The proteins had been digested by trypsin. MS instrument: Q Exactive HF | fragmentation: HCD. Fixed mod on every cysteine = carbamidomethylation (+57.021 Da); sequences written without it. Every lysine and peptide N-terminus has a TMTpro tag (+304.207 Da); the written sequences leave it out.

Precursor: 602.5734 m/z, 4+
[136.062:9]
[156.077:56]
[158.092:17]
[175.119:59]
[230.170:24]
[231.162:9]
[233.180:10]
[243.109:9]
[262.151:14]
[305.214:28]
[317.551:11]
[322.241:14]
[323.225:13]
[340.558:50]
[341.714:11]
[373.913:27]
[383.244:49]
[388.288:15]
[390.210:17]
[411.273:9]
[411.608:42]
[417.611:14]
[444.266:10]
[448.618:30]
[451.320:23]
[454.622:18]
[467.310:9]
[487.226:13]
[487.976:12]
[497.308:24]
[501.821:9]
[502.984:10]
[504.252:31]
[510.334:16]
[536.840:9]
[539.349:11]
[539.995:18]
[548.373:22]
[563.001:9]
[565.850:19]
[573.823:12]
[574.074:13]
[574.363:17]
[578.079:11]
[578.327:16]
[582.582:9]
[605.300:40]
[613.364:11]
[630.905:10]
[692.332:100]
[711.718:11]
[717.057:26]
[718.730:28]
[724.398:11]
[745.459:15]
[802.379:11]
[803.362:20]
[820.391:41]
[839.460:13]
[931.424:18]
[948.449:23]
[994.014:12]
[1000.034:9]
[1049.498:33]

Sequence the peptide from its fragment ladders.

The precursor ion (m/z 602.5734, charge 4+) has a neutral mass of 2406.264 Da.

Here is the y series, read from the C-terminus and starting from water plus a proton (19.018):
y1 175.119: +156.101 = R
y2 262.151: +87.032 = S
y3 390.210: +128.059 = Q
y4 504.252: +114.042 = N
y5 605.300: +101.048 = T
y6 692.332: +87.032 = S
y7 820.391: +128.059 = Q
y8 948.449: +128.058 = Q
y9 1049.498: +101.049 = T
Remaining mass between the last y ion and MH+: 1357.77 = residues not identified by this step

From these steps alone: [gap 1357.77]TQQSTNQSR.

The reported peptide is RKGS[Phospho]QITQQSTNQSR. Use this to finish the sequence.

[TMTpro]-RK[TMTpro]GS[Phospho]QI weighs 1357.773, for the gap of 1357.77.
Calculated mass 2406.263 Da; observed 2406.264 Da.

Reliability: 0.99
Ions assigned: 158.092 is y1-NH3, 175.119 is y1, 231.162 is b1++, 243.109 is internal NQ, 262.151 is y2, 305.214 is cleaved tag, 317.551 is b3+++, 390.210 is y3, 467.310 is b3-NH3++, 487.226 is y4-NH3, 504.252 is y4, 510.334 is b4-H3PO4++, 574.363 is b5-H3PO4++, 578.079 is parent-H3PO4++++, 578.327 is parent-H3PO4++++ iso1, 605.300 is y5, 630.905 is b6-H3PO4++, 692.332 is y6, 745.459 is b8-H3PO4++, 802.379 is y7-H2O, 803.362 is y7-NH3, 820.391 is y7, 931.424 is y8-NH3, 948.449 is y8, 1049.498 is y9